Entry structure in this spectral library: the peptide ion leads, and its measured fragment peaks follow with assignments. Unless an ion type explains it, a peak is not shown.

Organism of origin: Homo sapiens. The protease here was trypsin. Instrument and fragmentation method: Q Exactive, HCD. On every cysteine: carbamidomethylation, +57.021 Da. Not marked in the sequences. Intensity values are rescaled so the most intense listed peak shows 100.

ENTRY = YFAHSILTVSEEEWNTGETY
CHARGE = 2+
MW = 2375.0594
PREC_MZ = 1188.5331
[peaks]
182.080|35 (y1)
187.070|19 (internal-GE)
201.122|26 (internal-SI)
216.097|45 (internal-NT)
265.117|22 (y2-H2O)
270.106|20 (internal-TGE-H2O)
283.126|58 (y2)
288.117|26 (internal-TGE)
301.129|22 (internal-WN)
491.239|28 (a4)
519.237|36 (b4)
570.232|19 (y5)
588.254|40 (b5-H2O)
606.264|77 (b5)
691.351|19 (a6)
701.342|70 (b6-H2O)
719.341|57 (b6)
804.439|22 (a7)
832.434|66 (b7)
870.373|25 (y7)
915.474|80 (b8-H2O)
933.477|49 (b8)
1014.537|67 (b9-H2O)
1032.538|55 (b9)
1119.582|23 (b10)
1230.606|30 (b11-H2O)
1377.654|51 (b12)
1488.725|23 (b13-H2O)
1506.705|100 (b13)
1806.802|25 (b15)
Confidence in the match: confident

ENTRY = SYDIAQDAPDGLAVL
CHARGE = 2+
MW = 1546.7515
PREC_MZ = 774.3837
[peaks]
136.075|45 (immonium Y)
223.107|55 (a2)
231.169|34 (y2)
233.091|13 (b2-H2O)
251.101|24 (b2)
270.107|33 (internal-PDG)
300.156|10 (internal-DIA)
315.129|12 (internal-AQD)
341.145|9 (internal-APDG)
366.128|100 (b3)
383.192|18 (internal-PDGL)
386.167|10 (internal-AQDA)
451.218|23 (a4)
454.228|39 (internal-PDGLA)
479.213|16 (b4)
522.253|12 (a5)
532.235|14 (b5-H2O)
550.245|12 (b5)
553.296|16 (internal-PDGLAV)
684.391|11 (y7)
846.354|12 (b8-H2O)
864.370|21 (b8)
1115.478|11 (b11-H2O)
1116.466|15 (b11-NH3)
1133.479|39 (b11)
1246.567|10 (b12)
Confidence in the match: confident